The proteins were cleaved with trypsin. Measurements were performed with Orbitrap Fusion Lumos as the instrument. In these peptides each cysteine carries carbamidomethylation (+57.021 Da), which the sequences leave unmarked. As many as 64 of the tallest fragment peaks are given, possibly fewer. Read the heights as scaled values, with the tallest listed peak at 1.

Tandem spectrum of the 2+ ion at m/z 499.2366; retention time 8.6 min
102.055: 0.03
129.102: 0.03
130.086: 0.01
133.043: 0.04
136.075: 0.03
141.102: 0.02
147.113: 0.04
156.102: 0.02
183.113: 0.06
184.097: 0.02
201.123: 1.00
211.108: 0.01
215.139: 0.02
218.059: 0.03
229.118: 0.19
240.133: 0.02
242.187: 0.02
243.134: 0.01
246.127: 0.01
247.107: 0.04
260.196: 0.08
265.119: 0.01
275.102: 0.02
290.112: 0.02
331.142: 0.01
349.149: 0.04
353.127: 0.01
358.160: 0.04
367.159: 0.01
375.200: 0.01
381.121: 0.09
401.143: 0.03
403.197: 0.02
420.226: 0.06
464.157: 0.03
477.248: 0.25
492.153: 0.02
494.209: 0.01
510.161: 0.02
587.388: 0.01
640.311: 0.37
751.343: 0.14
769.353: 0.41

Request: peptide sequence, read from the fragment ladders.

The precursor ion at m/z 499.2366 carries charge 2+, so its neutral mass is 996.459 Da.

y ladder, read from the C-terminal end, beginning with water plus a proton (19.018):
y1 147.113: +128.095 = K
y2 260.196: +113.083 = L/I
y3 420.226: +160.030 = C(+57.02)
y4 477.248: +57.022 = G
y5 640.311: +163.063 = Y
y6 769.353: +129.042 = E
Last y ion to MH+: 228.11 = a gap (could be D + L/I, or E + V, or M + P, in either order)

b-ion series, N-terminus onward, starting at 1.007 (a proton):
b2 229.118: +228.111 = a gap (could be D + L/I, or E + V, or M + P, in either order)
b3 358.160: +129.042 = E

That gives <228.111>EYGCLK; these steps do not settle the rest. Mass does not tell L from I, so L stands for either.

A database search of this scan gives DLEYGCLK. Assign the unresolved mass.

The gap of 228.111 is DL, calculated 228.111.
The whole peptide comes to 996.459 Da, against 996.459 measured.

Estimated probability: 0.99
Assigned peaks:
m/z 102.06: immonium E
m/z 129.10: y1-H2O
m/z 130.09: y1-NH3
m/z 133.04: immonium C(cam)
m/z 136.08: immonium Y
m/z 147.11: y1
m/z 201.12: a2
m/z 211.11: b2-H2O
m/z 215.14: internal-LE-CO
m/z 218.06: internal-GC
m/z 229.12: b2
m/z 242.19: y2-H2O
m/z 243.13: internal-LE
m/z 260.20: y2
m/z 331.14: internal-GCL
m/z 358.16: b3
m/z 381.12: internal-YGC
m/z 403.20: y3-NH3
m/z 420.23: y3
m/z 477.25: y4
m/z 494.21: internal-YGCL
m/z 510.16: internal-EYGC
m/z 640.31: y5
m/z 751.34: y6-H2O
m/z 769.35: y6